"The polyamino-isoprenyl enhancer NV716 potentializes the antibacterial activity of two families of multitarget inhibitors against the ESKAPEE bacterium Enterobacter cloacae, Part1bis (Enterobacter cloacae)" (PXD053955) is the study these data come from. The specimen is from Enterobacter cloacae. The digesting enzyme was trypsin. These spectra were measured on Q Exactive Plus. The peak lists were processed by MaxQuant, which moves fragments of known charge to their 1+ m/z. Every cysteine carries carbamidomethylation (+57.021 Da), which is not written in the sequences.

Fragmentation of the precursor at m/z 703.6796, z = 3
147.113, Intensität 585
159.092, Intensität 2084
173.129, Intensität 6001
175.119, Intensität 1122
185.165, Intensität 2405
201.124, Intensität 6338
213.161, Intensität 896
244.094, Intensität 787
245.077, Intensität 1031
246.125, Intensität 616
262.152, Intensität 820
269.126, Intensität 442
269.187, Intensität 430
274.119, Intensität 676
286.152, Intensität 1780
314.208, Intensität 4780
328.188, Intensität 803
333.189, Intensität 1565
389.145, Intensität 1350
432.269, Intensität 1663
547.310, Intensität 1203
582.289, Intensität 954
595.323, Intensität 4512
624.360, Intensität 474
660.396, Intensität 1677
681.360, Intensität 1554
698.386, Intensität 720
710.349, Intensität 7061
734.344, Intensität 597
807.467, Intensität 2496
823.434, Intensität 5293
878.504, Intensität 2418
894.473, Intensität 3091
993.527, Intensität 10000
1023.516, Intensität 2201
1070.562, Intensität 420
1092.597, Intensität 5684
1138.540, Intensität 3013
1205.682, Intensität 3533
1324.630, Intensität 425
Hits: {"GGK(carb)LEAVSWDEALDYVASR": 0.80, "(carb)-GGKLEAVSWDEALDYVASR": 0.10}
The fragments leave the site open.
Taxon: Enterobacter cloacae; Measured neutral mass: 2108.017 Da
Assignments for the leading candidate: 159.092 = immonium W | 175.119 = y1 | 262.152 = y2 | 269.126 = b3-NH3 | 286.152 = b3 | 333.189 = y3 | 389.145 = int. SWD | 582.289 = b6-NH3 | 595.323 = y5 | 681.360 = b7-NH3 | 698.386 = b7 | 710.349 = y6 | 823.434 = y7 | 894.473 = y8 | 1023.516 = y9 | 1138.540 = y10 | 1324.630 = y11